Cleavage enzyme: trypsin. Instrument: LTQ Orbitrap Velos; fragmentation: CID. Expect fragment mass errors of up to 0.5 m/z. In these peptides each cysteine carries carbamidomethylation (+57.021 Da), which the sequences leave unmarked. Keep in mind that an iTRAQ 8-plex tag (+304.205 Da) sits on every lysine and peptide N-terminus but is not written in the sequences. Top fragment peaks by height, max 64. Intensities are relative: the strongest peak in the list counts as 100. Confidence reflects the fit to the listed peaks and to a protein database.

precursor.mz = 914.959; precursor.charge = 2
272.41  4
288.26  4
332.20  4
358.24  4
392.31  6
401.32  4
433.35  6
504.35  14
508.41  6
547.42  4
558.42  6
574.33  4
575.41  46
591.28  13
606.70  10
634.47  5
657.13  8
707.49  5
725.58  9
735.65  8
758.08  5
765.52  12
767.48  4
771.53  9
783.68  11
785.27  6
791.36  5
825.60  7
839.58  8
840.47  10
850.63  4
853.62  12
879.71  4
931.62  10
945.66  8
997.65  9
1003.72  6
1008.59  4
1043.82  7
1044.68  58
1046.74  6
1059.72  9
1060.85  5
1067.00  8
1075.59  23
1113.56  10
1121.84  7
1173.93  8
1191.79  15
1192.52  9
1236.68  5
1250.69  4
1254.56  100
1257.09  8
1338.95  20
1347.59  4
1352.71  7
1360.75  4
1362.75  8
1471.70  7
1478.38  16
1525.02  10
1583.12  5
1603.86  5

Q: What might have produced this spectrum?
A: QAAPCVLFFDELD
ID confidence: almost certain, 99%

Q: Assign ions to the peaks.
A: 997.65 = y8, 1254.56 = y10 +PC, 433.35 = b1 +Q, 504.35 = b2 +A, 575.41 = b3 +A, 931.62 = b6 +PCV, 1044.68 = b7 +L, 1191.79 = b8 +F, 1338.95 = b9 +F, 358.24 = y3-H2O, 767.48 = y6-H2O, 1236.68 = y10-H2O, 558.42 = b3-NH3, 547.42 = a3

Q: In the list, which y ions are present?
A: y8 and y10.

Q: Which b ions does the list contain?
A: b1, b2, b3, b6, b7, b8 and b9.

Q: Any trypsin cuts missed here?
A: None were missed.